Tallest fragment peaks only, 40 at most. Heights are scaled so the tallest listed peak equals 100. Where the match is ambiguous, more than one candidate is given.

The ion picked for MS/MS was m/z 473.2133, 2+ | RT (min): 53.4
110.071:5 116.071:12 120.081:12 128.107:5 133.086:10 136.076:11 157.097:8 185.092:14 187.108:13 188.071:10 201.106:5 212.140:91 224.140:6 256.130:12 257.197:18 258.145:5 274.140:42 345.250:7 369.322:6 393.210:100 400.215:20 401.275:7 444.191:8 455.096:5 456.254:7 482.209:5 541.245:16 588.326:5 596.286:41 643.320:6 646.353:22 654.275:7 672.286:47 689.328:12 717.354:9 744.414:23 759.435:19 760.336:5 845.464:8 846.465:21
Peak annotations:
ion	m/z
a2	201.106
y3-H2O	256.130
y3	274.140
b5	444.191
b6	541.245
b7-H2O	654.275
b7	672.286
First choice: MPSAGPMPSA
Reliability: strong
PTMs: none; Monoisotopic mass: 944.4096 Da; Precursor mass error: +2.6 ppm; Share of listed intensity explained: 20%; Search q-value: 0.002; Species: Homo sapiens

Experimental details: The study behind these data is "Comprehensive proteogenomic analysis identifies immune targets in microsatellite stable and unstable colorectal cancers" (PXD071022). Material from Homo sapiens was analysed. Conditions of this sample: material: primary tumor tissue (colon); clinical group: colorectal adenocarcinoma; extract: HLA class I peptides (W6/32 immunoprecipitation). The peptides were not produced by a protease digestion step. The instrument was Orbitrap Ascend.